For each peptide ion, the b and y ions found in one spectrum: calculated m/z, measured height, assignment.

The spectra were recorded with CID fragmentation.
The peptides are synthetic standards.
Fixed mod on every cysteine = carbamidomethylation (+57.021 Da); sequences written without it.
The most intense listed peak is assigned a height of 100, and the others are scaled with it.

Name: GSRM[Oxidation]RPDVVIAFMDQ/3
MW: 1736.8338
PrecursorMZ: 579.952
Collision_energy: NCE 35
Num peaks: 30
262.103 10 y2
301.162 1 b3
351.179 1 b6²⁺
393.144 9 y3
408.693 2 b7²⁺
448.197 1 b4
458.227 1 b8²⁺
507.761 7 b9²⁺
540.212 5 y4
564.303 18 b10²⁺
599.822 19 b11²⁺
604.298 1 b5
611.249 4 y5
673.356 35 b12²⁺
701.351 1 b6
719.347 1 y12²⁺
724.333 2 y6
738.876 100 b13²⁺
796.390 85 b14²⁺
797.397 21 y13²⁺
816.378 1 b7
823.402 1 y7
840.913 1 y14²⁺
915.447 1 b8
922.470 1 y8
1014.515 1 b9
1037.497 1 y9
1127.599 1 b10
1134.550 1 y10
1290.651 1 y11

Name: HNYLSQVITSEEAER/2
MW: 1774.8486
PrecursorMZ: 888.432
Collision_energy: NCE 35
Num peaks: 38
252.109 4 b2
304.162 3 y2
375.199 8 y3
411.185 1 y7²⁺
415.172 18 b3
421.711 1 b7²⁺
478.253 2 b8²⁺
504.241 14 y4
517.262 1 y9²⁺
528.257 25 b4
572.293 3 b10²⁺
581.291 1 y10²⁺
615.289 10 b5
633.284 9 y5
636.815 1 b11²⁺
681.349 3 y12²⁺
720.316 32 y6
736.854 2 b13²⁺
743.347 20 b6
762.881 5 y13²⁺
801.376 1 b14²⁺
819.902 9 y14²⁺
821.364 83 y7
842.416 47 b7
934.448 81 y8
955.500 43 b8
1033.516 48 y9
1056.547 12 b9
1143.579 9 b10
1161.575 34 y10
1248.607 100 y11
1272.622 10 b11
1361.691 58 y12
1401.664 10 b12
1472.702 3 b13
1524.754 71 y13
1601.744 12 b14
1638.797 16 y14

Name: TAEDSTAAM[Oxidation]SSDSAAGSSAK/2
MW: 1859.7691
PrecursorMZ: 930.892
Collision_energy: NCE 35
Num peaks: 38
302.135 1 b3
305.182 8 y3
392.214 6 y4
417.162 5 b4
440.704 3 y10²⁺
449.235 27 y5
484.220 1 y11²⁺
504.194 3 b5
520.273 19 y6
591.310 11 y7
593.256 2 y13²⁺
605.241 5 b6
676.278 11 b7
678.342 23 y8
679.299 4 y15²⁺
722.815 8 y16²⁺
747.316 10 b8
780.328 8 y17²⁺
793.369 22 y9
844.849 43 y18²⁺
880.368 46 y19²⁺
880.401 46 y10
894.351 41 b9
967.433 84 y11
981.383 2 b10
1068.415 6 b11
1114.468 63 y12
1183.442 7 b12
1185.505 100 y13
1256.542 39 y14
1270.474 7 b13
1341.511 10 b14
1357.590 24 y15
1412.548 14 b15
1444.622 14 y16
1556.602 7 b17
1559.649 6 y17
1714.671 2 b19

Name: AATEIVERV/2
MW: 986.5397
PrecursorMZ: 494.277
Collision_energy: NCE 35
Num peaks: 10
435.738 100 b8²⁺
458.759 9 y8²⁺
502.298 77 y4
585.324 14 b6
615.382 46 y5
714.367 7 b7
744.425 14 y6
845.473 9 y7
870.468 16 b8
916.510 1 y8